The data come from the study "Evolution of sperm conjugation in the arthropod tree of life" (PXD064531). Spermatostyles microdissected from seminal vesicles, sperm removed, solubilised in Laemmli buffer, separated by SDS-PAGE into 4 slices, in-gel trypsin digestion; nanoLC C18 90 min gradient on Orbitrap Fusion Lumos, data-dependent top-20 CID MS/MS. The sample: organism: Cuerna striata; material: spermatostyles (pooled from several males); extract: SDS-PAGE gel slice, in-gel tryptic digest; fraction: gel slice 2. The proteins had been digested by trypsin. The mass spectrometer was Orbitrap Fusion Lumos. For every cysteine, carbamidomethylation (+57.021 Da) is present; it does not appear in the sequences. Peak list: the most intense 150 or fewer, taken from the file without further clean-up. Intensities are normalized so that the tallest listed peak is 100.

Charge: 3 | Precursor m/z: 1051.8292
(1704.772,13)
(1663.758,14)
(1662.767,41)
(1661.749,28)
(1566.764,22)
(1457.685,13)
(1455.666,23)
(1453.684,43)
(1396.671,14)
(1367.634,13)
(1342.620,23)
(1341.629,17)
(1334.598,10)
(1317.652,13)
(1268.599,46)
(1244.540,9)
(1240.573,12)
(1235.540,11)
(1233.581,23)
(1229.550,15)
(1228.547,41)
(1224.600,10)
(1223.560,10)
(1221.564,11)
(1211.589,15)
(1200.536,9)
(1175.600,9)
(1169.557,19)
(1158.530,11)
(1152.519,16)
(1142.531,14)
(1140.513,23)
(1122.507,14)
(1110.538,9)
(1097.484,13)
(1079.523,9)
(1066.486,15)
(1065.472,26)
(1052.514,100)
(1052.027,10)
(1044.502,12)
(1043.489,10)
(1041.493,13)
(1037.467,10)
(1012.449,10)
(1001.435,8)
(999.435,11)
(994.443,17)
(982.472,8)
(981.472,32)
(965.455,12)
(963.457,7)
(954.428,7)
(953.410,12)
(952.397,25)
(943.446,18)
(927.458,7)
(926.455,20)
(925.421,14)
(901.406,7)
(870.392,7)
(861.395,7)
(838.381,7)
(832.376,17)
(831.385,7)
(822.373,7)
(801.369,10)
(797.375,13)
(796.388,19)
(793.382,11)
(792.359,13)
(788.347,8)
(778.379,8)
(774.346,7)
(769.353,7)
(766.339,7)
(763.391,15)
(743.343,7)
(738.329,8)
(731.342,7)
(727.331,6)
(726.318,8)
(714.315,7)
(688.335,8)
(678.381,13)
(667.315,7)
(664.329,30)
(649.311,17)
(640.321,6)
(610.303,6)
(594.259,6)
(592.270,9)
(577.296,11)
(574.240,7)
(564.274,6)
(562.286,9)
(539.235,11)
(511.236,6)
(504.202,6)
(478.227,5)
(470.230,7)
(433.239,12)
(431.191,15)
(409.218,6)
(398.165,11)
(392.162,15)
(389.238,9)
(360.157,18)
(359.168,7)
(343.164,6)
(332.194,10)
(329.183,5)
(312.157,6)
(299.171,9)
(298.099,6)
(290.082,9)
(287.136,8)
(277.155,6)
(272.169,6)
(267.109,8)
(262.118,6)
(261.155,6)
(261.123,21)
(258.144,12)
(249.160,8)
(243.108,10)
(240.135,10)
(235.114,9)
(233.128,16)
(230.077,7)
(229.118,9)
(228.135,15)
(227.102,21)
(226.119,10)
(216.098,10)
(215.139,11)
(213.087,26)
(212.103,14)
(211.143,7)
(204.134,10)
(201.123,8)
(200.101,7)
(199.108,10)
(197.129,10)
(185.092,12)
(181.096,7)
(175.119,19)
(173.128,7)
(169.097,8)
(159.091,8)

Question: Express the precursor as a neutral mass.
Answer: The expression (m/z − 1.00728) × 3 evaluates to 3152.466 Da.

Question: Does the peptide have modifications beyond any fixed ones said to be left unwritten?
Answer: No, none to report.

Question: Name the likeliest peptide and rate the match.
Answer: LSQYYHCLYLNPDFAVQDYVSGMLEK (very high, 99%)

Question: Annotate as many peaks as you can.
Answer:
389.238,y3
577.296,y5
664.329,y6
763.391,y7
926.455,y8
1041.493,y9
1169.557,y10
1268.599,y11
801.369,y14^2
963.457,y17^2
201.123,b2
329.183,b3
792.359,b6
952.397,b7
1065.472,b8
1228.547,b9
1341.629,b10
1455.666,b11
943.446,b15^2
258.144,y2-H2O
1152.519,y10-NH3
312.157,b3-NH3
774.346,b6-H2O
173.128,a2
299.171,int AVQ
360.157,int PDF
431.191,int PDFA
574.240,int YHCL
927.458,y8+i
1229.550,b9+i

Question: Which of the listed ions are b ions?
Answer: b2, b3, b6, b7, b8, b9, b10, b11 and b15.

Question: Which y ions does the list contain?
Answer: y3, y5, y6, y7, y8, y9, y10, y11, y14 and y17.

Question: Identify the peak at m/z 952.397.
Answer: The peak at m/z 952.397 is assigned to b7, which represents the first 7 residues (LSQYYHC), charge 1+.

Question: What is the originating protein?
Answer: Uncharacterized protein (g.37955, A0A1B6GYM4, Cuerna arida), residues 565 to 590.